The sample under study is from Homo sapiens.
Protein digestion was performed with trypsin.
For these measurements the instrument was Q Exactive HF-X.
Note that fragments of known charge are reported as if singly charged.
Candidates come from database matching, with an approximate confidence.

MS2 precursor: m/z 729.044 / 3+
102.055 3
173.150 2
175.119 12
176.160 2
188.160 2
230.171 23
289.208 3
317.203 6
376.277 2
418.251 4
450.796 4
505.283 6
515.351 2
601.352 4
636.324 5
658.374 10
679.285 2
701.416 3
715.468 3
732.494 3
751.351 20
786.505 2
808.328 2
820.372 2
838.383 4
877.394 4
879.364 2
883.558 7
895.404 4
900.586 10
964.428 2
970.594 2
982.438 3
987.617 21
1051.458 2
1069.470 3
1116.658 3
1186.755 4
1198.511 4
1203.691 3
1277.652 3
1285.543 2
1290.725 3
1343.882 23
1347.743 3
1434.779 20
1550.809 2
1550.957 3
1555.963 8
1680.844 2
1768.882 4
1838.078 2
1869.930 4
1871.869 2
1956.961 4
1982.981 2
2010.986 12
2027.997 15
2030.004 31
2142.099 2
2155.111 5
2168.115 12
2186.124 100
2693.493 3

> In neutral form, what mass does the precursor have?
Subtract 1.00728 from the m/z and multiply the result by 3: 2184.110 Da.

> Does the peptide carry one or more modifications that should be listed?
The answer is yes: a TMT 6/10/11-plex tag on the N-terminus and a TMT 6/10/11-plex tag on K16.

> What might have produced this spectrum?
[TMT6plex]-STSMDSGSSESPASLK[TMT6plex]R (0.99)

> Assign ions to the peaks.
{"whole tag": 230.171, "y7": 987.617, "b5": 751.351, "y12": 1434.779, "y1": 175.119, "y6": 900.586, "y6-NH3": 883.558, "b1": 317.203, "b3": 505.283, "b4": 636.324, "b7": 895.404, "b6": 838.383, "b10": 1198.511, "y6^2+": 450.796, "b7-H2O": 877.394, "b2": 418.251, "y9": 1203.691, "a1": 289.208, "b8": 982.438, "y4": 732.494, "y10": 1290.725, "y8": 1116.658, "b9": 1069.470, "y11": 1347.743, "y4-NH3": 715.468, "E immonium": 102.055, "b6-H2O": 820.372, "b9-H2O": 1051.458, "y14": 1680.844, "y7-NH3": 970.594, "b8-H2O": 964.428, "y2-NH3": 515.351, "b11": 1285.543, "y5-NH3": 786.505}

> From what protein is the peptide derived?
Intersectin-1 (ITSN1, Q15811), residues 976 to 992.

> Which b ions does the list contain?
b1, b2, b3, b4, b5, b6, b7, b8, b9, b10 and b11.

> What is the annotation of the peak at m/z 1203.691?
The peak at m/z 1203.691 comes from y9, that is, the last 9 residues (SESPASLKR), charge 1+.